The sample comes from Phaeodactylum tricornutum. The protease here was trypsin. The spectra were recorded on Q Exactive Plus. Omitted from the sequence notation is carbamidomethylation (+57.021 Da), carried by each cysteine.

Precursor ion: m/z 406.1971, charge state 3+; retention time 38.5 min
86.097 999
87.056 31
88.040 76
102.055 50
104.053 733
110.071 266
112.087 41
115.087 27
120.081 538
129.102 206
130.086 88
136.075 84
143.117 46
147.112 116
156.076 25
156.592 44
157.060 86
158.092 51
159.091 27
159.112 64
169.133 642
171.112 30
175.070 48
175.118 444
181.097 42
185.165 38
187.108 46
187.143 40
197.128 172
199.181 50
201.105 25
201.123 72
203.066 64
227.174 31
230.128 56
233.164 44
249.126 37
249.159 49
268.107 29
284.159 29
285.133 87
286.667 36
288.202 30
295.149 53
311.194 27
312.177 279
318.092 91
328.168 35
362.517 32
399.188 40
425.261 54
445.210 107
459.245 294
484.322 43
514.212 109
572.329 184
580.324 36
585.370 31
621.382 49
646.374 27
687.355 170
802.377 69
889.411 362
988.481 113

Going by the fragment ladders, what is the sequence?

The precursor, m/z 406.1971 with charge state 3+, has neutral mass 1215.569 Da.

From the C-terminus, the y series, with water plus one proton (19.018) as its origin:
y1 175.118: +156.100 = R
y2 312.177: +137.059 = H
y3 459.245: +147.068 = F
y4 572.329: +113.084 = L/I
y5 687.355: +115.026 = D
y6 802.377: +115.022 = D
y7 889.411: +87.034 = S
y8 988.481: +99.070 = V
Remainder from the last y ion to MH+: 228.10 = maybe D + L/I, or E + V, or M + P, or N + N; order not shown

These singly charged ions give only part of the sequence: [gap 228.10]VSDDLFHR. L is written for L/I.

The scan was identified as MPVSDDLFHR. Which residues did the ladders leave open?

- MP: calculated 228.093, observed 228.10
Total: 1215.571 Da calculated, 1215.569 Da from the precursor.

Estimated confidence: secure, 99%
Annotated peaks: Imm-L/I 86.097, Imm-D 88.040, Imm-M 104.053, Imm-H 110.071, Imm-R-NH3 112.087, Imm-F 120.081, y2++ 156.592, y1-NH3 158.092, int VS-CO 159.112, int PV-CO 169.133, int SD-CO 175.070, y1 175.118, int VS 187.108, int PV 197.128, a2 201.105, int SD 203.066, y3++ 230.128, int PVS 284.159, int FH 285.133, y4++ 286.667, y2-NH3 295.149, y2 312.177, int SDD 318.092, b3 328.168, y9+++ 362.517, int PVSD 399.188, y7++ 445.210, y3 459.245, int PVSDD 514.212, y4 572.329, y5 687.355, y6 802.377, y7 889.411, y8 988.481